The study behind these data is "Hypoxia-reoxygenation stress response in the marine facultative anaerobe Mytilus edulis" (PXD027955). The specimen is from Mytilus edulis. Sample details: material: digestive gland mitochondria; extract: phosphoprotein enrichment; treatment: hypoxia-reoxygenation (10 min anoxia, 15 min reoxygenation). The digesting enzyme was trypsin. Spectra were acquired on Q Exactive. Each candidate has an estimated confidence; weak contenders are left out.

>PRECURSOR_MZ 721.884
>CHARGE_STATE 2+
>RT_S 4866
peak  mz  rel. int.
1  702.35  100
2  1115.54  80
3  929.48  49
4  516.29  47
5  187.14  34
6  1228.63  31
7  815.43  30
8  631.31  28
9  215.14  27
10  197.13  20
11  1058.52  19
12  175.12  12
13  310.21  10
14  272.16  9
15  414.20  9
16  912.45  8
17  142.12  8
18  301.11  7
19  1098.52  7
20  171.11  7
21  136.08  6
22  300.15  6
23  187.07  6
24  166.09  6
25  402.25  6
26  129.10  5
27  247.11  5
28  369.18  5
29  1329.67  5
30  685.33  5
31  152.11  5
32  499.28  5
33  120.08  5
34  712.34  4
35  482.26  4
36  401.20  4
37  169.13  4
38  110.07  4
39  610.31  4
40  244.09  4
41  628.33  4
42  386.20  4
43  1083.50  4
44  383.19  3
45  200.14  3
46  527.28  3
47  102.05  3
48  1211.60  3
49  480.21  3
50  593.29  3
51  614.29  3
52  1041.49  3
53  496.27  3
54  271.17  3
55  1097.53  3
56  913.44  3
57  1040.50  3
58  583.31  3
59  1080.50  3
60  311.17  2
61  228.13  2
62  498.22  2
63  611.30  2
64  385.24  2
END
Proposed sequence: LTLGENIADNGGIR
Assignment confidence: 99%
Molecular formula: C60H103N19O22
Calculated mass: 1441.7525 Da
Matched intensity: 86%
Organism: Mytilus edulis
Measured neutral mass: 1441.753 Da
Order not fixed by the main ion series: G11-I13
Assigned peaks:
702.35 → y7
1115.54 → y11
929.48 → y9
516.29 → y5
187.14 → a2
1228.63 → y12
815.43 → y8
631.31 → y6
215.14 → b2
197.13 → b2-H2O
1058.52 → y10
175.12 → y1
310.21 → b3-H2O
272.16 → int TLG
414.20 → int LGEN
912.45 → y9-NH3
301.11 → int GEN
1098.52 → y11-NH3
171.11 → int LG
300.15 → int LGE
187.07 → int GE
402.25 → y4
1329.67 → y13
685.33 → y7-NH3
401.20 → int TLGE
610.31 → b6-H2O
244.09 → int EN
628.33 → b6
200.14 → int NI-CO
102.05 → Imm-E
1211.60 → y12-NH3
614.29 → y6-NH3
1041.49 → y10-NH3
496.27 → b5-H2O
271.17 → y2-NH3
1097.53 → y11-H2O
228.13 → int NI
611.30 → b6-NH3
385.24 → b4